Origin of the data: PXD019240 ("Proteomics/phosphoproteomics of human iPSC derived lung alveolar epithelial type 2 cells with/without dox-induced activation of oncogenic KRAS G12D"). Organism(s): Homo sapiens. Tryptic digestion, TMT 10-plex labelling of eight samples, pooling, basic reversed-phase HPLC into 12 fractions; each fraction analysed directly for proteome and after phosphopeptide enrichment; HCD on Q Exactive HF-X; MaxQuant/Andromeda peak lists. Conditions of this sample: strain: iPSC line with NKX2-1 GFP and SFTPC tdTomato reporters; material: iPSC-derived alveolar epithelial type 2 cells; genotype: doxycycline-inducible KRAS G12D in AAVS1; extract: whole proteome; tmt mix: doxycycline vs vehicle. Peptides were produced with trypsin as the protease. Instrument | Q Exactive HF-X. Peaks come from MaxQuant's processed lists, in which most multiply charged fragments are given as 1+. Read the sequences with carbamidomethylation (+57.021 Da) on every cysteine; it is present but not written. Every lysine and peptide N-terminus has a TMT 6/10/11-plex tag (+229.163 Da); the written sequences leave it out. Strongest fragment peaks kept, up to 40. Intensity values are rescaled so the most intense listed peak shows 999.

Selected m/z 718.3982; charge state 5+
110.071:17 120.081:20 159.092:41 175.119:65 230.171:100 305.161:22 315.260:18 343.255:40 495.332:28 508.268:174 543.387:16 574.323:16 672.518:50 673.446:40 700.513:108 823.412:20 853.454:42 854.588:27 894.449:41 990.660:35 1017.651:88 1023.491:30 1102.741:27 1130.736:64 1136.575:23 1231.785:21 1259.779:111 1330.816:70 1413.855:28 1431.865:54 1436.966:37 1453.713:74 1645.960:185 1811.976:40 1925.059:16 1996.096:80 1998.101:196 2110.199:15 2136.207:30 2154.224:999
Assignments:
673.446 y4
343.255 b1
574.323 b3
315.260 a1
110.071 imm(H)
120.081 imm(F)
230.171 intact tag
Proposed peptide: LACLSEEGNEIESGKIIFSEHLPLSK
Confidence: uncertain